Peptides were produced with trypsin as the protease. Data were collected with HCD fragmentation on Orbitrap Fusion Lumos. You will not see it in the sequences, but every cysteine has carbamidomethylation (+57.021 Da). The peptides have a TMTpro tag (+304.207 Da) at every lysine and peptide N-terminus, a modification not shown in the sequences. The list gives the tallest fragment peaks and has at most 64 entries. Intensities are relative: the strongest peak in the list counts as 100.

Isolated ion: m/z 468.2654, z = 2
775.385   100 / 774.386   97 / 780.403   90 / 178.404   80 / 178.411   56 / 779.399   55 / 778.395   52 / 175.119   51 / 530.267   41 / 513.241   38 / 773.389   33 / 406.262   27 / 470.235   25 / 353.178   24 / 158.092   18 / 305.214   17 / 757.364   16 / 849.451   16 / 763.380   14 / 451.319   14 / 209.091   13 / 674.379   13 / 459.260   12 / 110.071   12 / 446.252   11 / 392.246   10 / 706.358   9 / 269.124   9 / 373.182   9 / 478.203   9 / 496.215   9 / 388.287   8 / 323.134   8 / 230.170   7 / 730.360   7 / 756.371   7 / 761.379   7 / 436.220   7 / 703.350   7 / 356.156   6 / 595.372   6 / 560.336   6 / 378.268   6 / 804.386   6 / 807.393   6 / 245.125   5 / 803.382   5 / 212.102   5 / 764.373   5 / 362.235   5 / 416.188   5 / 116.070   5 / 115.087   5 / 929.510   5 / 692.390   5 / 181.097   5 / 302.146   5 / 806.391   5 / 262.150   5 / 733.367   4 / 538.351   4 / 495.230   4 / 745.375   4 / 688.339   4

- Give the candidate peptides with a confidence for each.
  TPGGGSR
Confidence: fairly high, 90%

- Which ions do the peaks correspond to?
  175.119 → y(1)
262.150 → y(2)
530.267 → y(6)
406.262 → b(1)
560.336 → b(3)
674.379 → b(5)
158.092 → y(1)-17
245.125 → y(2)-17
302.146 → y(3)-17
416.188 → y(5)-17
513.241 → y(6)-17
378.268 → a(1)
459.260 → p-18^2
305.214 → cleaved tag

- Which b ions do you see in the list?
  b1, b3 and b5.

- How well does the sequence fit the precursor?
  +0.6 ppm, based on a calculated m/z of 468.2651.

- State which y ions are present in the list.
  y1, y2 and y6.

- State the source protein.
  Exocyst complex component 5 (EXOC5, O00471), residues 25 to 31.